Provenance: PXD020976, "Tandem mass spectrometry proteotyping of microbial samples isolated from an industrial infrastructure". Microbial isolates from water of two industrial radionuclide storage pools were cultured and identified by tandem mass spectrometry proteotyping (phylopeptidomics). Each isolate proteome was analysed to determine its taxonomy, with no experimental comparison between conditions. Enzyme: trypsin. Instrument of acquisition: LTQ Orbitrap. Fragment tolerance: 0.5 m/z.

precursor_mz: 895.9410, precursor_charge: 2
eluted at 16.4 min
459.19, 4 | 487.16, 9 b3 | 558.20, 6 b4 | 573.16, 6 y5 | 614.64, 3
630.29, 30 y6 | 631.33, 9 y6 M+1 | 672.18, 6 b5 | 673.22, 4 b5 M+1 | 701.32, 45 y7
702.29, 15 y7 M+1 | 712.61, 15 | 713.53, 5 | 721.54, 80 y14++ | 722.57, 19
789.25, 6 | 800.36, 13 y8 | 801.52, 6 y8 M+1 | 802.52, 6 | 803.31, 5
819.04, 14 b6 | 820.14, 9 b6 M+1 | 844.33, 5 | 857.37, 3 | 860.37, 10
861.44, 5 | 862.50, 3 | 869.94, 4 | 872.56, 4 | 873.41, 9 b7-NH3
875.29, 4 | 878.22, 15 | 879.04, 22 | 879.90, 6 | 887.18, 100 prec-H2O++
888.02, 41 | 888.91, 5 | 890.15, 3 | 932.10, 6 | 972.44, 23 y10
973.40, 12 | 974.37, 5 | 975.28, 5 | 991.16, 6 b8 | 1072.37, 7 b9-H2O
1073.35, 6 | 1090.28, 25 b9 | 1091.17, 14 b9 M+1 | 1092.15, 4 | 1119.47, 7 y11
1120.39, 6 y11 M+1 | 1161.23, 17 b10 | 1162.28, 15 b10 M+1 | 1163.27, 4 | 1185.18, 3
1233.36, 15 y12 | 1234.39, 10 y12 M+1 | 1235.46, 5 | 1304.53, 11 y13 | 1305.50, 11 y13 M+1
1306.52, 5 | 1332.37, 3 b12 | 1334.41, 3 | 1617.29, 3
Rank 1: WYHANFATVAGNGNLR, probability 0.99
Precursor error: +1.4 ppm; Backbone bonds with an ion: 10 of 15; Observed mass: 1789.867 Da